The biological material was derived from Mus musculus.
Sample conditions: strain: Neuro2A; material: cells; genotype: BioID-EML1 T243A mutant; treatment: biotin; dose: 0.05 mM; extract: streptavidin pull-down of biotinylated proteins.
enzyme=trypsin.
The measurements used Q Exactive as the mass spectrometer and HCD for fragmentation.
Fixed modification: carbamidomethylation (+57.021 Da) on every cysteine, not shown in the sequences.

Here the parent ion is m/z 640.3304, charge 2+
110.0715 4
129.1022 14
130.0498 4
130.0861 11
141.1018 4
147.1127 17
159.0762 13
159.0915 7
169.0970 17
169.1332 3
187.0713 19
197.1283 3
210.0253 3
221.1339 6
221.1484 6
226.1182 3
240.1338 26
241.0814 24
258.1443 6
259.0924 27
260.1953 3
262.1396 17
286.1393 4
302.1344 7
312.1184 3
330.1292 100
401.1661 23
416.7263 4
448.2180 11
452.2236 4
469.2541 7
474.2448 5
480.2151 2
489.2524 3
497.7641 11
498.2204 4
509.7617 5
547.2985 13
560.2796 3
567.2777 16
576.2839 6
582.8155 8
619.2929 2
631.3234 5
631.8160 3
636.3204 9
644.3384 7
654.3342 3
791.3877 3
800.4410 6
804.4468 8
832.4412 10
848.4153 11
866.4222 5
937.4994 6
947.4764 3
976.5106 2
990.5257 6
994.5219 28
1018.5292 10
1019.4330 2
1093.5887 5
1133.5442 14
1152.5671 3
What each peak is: y1 = 147.1127, y2 = 262.1396, y3 = 448.2180, y5 = 644.3384, y6 = 800.4410, y7 = 937.4994, y7++ = 469.2541, y8 = 994.5219, y8++ = 497.7641, y9 = 1093.5887, y9++ = 547.2985, y10++ = 582.8155, b2 = 187.0713, b3 = 286.1393, b5 = 480.2151, b6 = 636.3204, b8 = 832.4412, b8++ = 416.7263, b9 = 1018.5292, b9++ = 509.7617, b10 = 1133.5442, b10++ = 567.2777, y1-H2O = 129.1022, y1-NH3 = 130.0861, y8-H2O = 976.5106, y8-NH3++ = 489.2524, b6-NH3 = 619.2929, a2 = 159.0762, a3 = 258.1443, a5 = 452.2236, a8 = 804.4468, a9 = 990.5257, p-H2O++ = 631.3234, p-NH3++ = 631.8160, PV-CO internal = 169.1332, PV internal = 197.1283, imm(H) = 110.0715, imm(W) = 159.0915
Sequences that fit:
1) DAVGHRPVWDK, confident
Molecular formula: C57H86N18O16 | Calculated mass: 1278.6469 Da | Intensity explained: 51% | Bonds covered: 9 of 10 | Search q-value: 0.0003 | Protein: Echinoderm microtubule-associated protein-like 1 (Eml1, Q05BC3) | Protein positions: 570-580 | Protein's organism: Mus musculus | Measured neutral mass: 1278.646 Da | Cleavage: one end was not made by the enzyme